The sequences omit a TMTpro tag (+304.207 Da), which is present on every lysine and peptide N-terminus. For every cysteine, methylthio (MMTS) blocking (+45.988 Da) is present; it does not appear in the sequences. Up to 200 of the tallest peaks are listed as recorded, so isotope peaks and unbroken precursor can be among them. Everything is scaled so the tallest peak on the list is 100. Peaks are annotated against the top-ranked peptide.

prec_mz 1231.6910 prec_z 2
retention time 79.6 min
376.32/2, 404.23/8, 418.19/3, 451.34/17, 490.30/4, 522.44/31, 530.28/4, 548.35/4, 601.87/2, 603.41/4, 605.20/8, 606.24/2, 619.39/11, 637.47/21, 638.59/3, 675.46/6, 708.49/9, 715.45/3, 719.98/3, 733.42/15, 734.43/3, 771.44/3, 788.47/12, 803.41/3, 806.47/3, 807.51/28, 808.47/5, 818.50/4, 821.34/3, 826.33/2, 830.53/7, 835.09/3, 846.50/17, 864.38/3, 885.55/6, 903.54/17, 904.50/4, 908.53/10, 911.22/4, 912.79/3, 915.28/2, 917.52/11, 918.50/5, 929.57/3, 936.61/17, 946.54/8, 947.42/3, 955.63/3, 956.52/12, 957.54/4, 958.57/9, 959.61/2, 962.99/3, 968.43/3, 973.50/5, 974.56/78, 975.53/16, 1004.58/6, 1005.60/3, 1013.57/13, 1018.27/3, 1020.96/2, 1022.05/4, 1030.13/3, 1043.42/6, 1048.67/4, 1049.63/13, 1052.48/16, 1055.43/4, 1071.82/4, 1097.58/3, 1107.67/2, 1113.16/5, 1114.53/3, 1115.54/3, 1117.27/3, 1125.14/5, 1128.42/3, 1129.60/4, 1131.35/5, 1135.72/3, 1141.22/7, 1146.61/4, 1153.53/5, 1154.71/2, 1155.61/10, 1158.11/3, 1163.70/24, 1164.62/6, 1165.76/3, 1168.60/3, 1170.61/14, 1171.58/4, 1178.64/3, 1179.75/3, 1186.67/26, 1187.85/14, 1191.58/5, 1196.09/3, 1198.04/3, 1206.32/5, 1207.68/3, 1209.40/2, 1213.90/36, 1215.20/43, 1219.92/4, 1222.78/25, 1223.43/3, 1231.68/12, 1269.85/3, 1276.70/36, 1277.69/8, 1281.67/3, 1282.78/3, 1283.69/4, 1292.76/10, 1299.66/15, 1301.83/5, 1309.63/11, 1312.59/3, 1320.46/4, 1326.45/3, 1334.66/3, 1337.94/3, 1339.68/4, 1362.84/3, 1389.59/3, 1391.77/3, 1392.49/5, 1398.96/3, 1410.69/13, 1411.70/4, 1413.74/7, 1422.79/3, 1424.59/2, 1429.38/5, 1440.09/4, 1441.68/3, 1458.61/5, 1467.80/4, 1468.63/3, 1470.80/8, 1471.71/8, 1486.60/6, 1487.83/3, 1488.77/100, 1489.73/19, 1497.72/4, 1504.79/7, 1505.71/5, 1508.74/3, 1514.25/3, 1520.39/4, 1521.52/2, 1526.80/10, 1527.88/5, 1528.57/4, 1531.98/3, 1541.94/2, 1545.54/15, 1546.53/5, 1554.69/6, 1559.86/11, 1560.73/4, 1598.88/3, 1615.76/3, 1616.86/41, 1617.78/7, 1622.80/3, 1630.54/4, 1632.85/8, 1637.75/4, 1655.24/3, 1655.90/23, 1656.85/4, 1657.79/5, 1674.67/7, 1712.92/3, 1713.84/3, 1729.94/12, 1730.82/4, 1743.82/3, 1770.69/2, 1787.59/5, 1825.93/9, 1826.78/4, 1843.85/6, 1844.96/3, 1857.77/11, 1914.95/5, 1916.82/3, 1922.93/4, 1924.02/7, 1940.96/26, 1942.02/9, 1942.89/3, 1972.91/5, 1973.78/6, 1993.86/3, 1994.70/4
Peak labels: none
Peptide matches: none found

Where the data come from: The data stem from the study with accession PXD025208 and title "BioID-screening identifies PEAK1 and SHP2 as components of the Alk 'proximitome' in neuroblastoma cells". The sample was sourced from Homo sapiens. Recorded for this sample: strain: neuroblastoma cell line expressing inducible ALK-BirA*; material: cells; extract: streptavidin pull-down of biotinylated proteins. The protease used was trypsin. Spectra from Orbitrap Fusion Lumos, fragmentation method CID. Fragments were measured at unit resolution, so match them within 0.5 m/z.